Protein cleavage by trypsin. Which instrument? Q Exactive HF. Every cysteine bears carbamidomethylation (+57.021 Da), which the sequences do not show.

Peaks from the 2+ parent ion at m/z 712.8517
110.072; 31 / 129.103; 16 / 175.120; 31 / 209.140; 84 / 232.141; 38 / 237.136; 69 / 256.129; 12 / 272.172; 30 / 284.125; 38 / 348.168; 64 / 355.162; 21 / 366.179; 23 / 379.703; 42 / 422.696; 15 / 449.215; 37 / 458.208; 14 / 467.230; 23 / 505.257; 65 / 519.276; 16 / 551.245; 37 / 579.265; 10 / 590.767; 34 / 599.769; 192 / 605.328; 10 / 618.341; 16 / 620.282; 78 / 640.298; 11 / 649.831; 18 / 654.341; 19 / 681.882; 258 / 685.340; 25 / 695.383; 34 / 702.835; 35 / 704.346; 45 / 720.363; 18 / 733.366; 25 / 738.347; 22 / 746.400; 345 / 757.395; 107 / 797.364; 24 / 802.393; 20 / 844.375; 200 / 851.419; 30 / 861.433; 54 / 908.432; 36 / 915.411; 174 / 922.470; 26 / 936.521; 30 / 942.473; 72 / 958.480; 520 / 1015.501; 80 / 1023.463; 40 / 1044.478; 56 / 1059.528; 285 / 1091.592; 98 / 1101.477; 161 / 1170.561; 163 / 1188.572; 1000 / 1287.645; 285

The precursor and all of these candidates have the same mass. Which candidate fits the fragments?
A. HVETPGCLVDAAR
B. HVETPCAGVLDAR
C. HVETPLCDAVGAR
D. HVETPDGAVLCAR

Selected: D, HVETPDGAVLCAR.

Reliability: near certain
Fragment ions: 110.072 immonium H, 175.120 y1+, 209.140 a2+, 237.136 b2+, 348.168 b3-H2O+, 366.179 b3+, 449.215 b4-H2O+, 467.230 b4+, 519.276 y4+, 618.341 y5+, 704.346 parent-NH3++, 746.400 y7+, 861.433 y8+, 958.480 y9+, 1059.528 y10+, 1170.561 y11-H2O+, 1188.572 y11+, 1287.645 y12+